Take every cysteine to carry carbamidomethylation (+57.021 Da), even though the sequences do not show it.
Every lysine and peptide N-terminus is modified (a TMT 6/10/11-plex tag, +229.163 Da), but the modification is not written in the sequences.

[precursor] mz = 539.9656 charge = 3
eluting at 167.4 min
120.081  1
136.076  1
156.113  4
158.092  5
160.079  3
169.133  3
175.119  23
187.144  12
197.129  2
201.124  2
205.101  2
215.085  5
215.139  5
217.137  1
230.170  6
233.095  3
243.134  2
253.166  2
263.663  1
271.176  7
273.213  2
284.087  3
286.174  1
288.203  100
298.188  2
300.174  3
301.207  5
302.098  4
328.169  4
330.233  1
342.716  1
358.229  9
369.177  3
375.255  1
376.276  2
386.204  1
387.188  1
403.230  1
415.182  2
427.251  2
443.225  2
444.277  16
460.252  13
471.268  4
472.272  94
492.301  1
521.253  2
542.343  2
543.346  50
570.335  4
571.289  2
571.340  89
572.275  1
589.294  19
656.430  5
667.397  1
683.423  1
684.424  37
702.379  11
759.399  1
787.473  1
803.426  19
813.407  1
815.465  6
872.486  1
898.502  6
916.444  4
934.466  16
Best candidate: AGNVLMTLEGDIR - very high, 99%
Theoretical neutral mass: 1616.8759 Da
Cleavages seen: 12 of 12
Protein match: Serine/threonine-protein kinase 10 (STK10, O94804)
Residues: 160-172
Protein's organism: Homo sapiens
Residues whose order the peaks leave open: none
Peak assignments: y1-NH3 (158.092); y1 (175.119); internal TL-CO (187.144); internal TL-H2O (197.129); internal MT-CO (205.101); internal MT-H2O (215.085); internal TL (215.139); intact tag (230.170); internal MT (233.095); internal LE (243.134); y2-NH3 (271.176); a1 (273.213); internal EGD-H2O (284.087); y2 (288.203); b1 (301.207); internal EGD (302.098); a2 (330.233); b2 (358.229); y3-NH3 (386.204); y3 (403.230); internal LEGD (415.182); y4-NH3 (443.225); a3 (444.277); y4 (460.252); b3 (472.272); a4 (543.346); y5-H2O (571.289); b4 (571.340); y5 (589.294); a5 (656.430); b5-NH3 (667.397); b5 (684.424); y6 (702.379); a6 (787.473); y7 (803.426); b6 (815.465); b7-H2O (898.502); y8 (934.466)

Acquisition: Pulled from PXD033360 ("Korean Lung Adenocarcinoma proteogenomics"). Origin (species): Homo sapiens. Recorded for this sample: material: lung tissue; clinical group: never-smoker lung adenocarcinoma without EGFR or ALK alteration; extract: tryptic peptides, high-pH reversed-phase fraction, global proteome; fraction: 18. Protease used: trypsin. How were the spectra acquired? On Q Exactive, using HCD.